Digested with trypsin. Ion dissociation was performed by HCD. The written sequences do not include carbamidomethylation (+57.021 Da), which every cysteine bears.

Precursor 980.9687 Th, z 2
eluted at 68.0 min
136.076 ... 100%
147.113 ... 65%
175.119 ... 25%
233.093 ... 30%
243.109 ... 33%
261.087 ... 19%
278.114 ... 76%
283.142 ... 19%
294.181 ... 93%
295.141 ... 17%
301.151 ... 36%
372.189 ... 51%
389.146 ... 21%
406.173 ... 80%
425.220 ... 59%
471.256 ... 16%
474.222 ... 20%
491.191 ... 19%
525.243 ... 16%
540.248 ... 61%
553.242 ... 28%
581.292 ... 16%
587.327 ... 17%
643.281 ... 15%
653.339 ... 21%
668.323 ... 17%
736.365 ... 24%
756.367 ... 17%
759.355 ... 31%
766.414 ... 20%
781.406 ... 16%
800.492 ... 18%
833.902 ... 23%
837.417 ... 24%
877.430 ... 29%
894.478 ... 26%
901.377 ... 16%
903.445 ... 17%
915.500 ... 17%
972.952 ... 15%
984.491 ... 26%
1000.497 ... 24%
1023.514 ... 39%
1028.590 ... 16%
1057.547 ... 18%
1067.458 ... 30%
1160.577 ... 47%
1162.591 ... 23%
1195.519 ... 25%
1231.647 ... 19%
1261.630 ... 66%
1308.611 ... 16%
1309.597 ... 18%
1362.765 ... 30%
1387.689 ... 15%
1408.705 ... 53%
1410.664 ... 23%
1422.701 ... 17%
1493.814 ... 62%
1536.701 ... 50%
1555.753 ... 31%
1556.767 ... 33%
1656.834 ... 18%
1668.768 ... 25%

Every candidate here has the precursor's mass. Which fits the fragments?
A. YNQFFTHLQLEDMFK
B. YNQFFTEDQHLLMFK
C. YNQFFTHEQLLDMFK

Candidate C, YNQFFTHEQLLDMFK.

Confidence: firm
Fragment ions:
136.08 → Imm-Y
147.11 → y1
243.11 → NQ internal
261.09 → b2-NH3
278.11 → b2
294.18 → y2
389.15 → b3-NH3
406.17 → b3
425.22 → y3
525.24 → a4
540.25 → y4
553.24 → b4
653.34 → y5
766.41 → y6
833.90 → y13-NH3 2+
894.48 → y7
1023.51 → y8
1067.46 → b8
1160.58 → y9
1195.52 → b9
1261.63 → y10
1308.61 → b10
1408.71 → y11
1536.70 → b12
1555.75 → y12
1556.77 → y12 isotope